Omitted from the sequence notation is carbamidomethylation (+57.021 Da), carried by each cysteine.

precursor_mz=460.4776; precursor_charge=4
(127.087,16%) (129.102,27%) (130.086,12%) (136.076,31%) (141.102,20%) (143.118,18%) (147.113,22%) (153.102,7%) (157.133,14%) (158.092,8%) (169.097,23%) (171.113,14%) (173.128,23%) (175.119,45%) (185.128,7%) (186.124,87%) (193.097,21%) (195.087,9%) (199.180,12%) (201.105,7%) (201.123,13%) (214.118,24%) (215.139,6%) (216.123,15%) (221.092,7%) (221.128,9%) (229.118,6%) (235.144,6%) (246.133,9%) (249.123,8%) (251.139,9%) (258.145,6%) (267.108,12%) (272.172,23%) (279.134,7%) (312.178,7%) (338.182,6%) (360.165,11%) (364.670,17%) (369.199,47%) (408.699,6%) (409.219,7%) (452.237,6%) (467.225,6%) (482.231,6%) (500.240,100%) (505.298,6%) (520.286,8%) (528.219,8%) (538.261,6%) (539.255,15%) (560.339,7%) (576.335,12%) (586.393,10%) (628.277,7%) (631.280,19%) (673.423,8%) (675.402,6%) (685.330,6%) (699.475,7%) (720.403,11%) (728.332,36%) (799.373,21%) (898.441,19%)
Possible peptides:
1. NVVASLHEFNPMMGHR	0.70
2. AIIDGLHEFNPMMGHR isolated at M+1	0.25
Another sequence also explains some of the peaks.
Precursor neutral mass: 1837.881 Da
Peak labels for the first candidate:
mz,ion
158.092,y1-NH3
175.119,y1
186.124,a2
214.118,b2
258.145,internal VAS
312.178,y2
338.182,internal SLH
364.670,y6(2+)
369.199,y3
409.219,internal ASLH
467.225,internal SLHE
482.231,y4-H2O
500.240,y4
528.219,internal HEFN
628.277,y10(2+)
631.280,y5
728.332,y6

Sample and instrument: Digestion was done with trypsin. These are HCD spectra acquired on Q Exactive.